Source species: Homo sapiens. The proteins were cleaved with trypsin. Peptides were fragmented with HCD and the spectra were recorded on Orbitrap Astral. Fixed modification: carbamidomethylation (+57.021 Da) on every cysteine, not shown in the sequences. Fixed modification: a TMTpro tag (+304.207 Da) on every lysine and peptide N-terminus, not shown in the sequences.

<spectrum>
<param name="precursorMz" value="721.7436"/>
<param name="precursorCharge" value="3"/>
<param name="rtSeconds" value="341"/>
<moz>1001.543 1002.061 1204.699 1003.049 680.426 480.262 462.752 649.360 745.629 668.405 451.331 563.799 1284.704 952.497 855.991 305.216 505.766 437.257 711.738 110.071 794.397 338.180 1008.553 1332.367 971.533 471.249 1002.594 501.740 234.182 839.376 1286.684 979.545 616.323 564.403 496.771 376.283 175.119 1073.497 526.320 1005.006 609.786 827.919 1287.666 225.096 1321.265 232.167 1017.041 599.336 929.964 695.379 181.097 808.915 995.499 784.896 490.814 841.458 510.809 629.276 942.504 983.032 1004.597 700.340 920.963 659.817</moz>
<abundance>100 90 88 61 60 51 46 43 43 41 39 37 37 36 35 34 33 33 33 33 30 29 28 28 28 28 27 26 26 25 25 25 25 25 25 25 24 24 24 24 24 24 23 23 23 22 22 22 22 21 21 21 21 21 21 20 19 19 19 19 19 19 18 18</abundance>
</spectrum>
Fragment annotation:
m/z 175.119: y1
m/z 668.405: y6
m/z 1204.699: y11
m/z 480.262: b6(2+)
m/z 649.360: b9(2+)
m/z 841.458: b13(2+)
Proposed sequence: TQGPRDPQLPTVSPLPR - probable
Theoretical neutral mass: 2162.2132 Da
Error: -2.0 ppm
Bond coverage: 5 of 16
Protein match: Microtubule-associated protein 6 (MAP6, Q96JE9)
Location: 781-797
Protein's organism: Homo sapiens
Neutral mass: 2162.209 Da
Residues the ladder does not order: T1-D6, P7-L9, P10-T11, V12-S13, P14-P16